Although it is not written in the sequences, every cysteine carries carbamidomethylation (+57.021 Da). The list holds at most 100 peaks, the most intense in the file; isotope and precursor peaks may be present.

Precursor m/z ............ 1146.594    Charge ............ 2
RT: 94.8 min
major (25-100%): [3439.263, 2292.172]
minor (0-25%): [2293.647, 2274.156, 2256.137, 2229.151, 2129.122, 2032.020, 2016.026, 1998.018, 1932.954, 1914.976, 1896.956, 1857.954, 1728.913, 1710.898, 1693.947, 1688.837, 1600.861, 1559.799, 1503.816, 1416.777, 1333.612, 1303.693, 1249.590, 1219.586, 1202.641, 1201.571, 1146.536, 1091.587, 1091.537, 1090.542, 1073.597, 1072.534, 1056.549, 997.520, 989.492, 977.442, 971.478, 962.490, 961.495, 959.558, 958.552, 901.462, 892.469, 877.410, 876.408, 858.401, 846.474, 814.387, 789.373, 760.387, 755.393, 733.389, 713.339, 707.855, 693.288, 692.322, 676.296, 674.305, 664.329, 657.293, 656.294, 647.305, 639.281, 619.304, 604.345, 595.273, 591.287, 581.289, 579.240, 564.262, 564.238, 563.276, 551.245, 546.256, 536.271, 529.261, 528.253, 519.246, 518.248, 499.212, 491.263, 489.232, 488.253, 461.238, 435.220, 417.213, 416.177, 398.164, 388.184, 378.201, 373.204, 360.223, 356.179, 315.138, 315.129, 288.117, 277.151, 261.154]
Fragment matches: 261.154: y2 +NK, 360.223: y3 +V, 491.263: y4 +M, 604.345: y5 +L, 733.389: y6 +E, 846.474: y7 +L, 1073.597: y9 +NL, 1202.641: y10 +E, 1303.693: y11 +T, 1416.777: y12 +L, 1503.816: y13 +S, 1600.861: y14 +P, 1728.913: y15 +Q, 1857.954: y16 +E, 1914.976: y17 +G, 2016.026: y18 +T, 2129.122: y19 +L, 277.151: b2 +YL, 378.201: b3 +T, 435.220: b4 +G, 564.262: b5 +E, 692.322: b6 +Q, 789.373: b7 +P, 876.408: b8 +S, 989.492: b9 +L, 1090.542: b10 +T, 1219.586: b11 +E, 1333.612: b12 +N, 1559.799: b14 +LL, 1688.837: b15 +E, 1932.954: b17 +LM, 2032.020: b18 +V, 1710.898: y15-H2O, 1896.956: y17-H2O, 1998.018: y18-H2O, 1056.549: y19-NH3++, 417.213: b4-H2O, 546.256: b5-H2O, 674.305: b6-H2O, 858.401: b8-H2O, 971.478: b9-H2O, 1072.534: b10-H2O, 1201.571: b11-H2O, 536.271: a5, 664.329: a6, 961.495: a9, 2292.172: parent, 288.117: int. TGE, 315.129: int. GEQ, 416.177: int. TGEQ, 877.410: b8 13C, 1091.537: b10 13C
Peptide: YLTGEQPSLTENLLELMVNK
Estimated probability: 0.99
PTMs: none; Elemental formula: C101H166N24O34S; Calculated mass: 2291.1719 Da; Intensity explained: 73%; Residues the ladder does not order: N19-K20

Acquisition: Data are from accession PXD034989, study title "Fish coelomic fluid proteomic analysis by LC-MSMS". The proteins had been digested by trypsin. Data were collected on timsTOF Pro.